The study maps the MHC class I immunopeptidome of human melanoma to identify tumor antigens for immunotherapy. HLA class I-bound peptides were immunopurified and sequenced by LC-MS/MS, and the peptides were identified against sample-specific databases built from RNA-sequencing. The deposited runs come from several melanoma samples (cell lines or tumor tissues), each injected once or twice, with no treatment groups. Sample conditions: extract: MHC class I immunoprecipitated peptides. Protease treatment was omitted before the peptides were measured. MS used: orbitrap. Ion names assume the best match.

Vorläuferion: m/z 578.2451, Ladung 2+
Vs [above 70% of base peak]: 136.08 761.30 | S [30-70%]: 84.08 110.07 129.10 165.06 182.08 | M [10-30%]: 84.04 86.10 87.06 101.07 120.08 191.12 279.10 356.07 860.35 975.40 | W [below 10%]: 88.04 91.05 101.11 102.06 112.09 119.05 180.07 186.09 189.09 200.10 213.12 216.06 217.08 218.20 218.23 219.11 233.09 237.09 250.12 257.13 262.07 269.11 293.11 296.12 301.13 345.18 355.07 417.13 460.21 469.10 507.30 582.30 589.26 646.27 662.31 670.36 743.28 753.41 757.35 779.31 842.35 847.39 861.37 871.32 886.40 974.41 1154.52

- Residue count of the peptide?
  10 residues long.

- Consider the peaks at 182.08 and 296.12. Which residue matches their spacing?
  The gap equals 114.04 and corresponds to asparagine (N), which has a residue mass of 114.04.

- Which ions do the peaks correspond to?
  y1 +Y (182.08), y2 +N (296.12), b3 +KTD (345.18), b4 +D (460.21), b6 +EG (646.27), b7 +D (761.30), b8 +V (860.35), b9 +N (974.41), y2-NH3 (279.10), b2-NH3 (213.12), b7-H2O (743.28), b8-H2O (842.35), a1 (101.11), internal TD-CO (189.09), internal TD (217.08), internal DDEG (417.13), imm(E-H2O) (84.04), imm(K-NH3) (84.08), imm(N) (87.06), imm(D) (88.04), imm(E) (102.06), imm(Y) (136.08)

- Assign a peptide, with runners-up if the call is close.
  KTDDEGDVNY 99%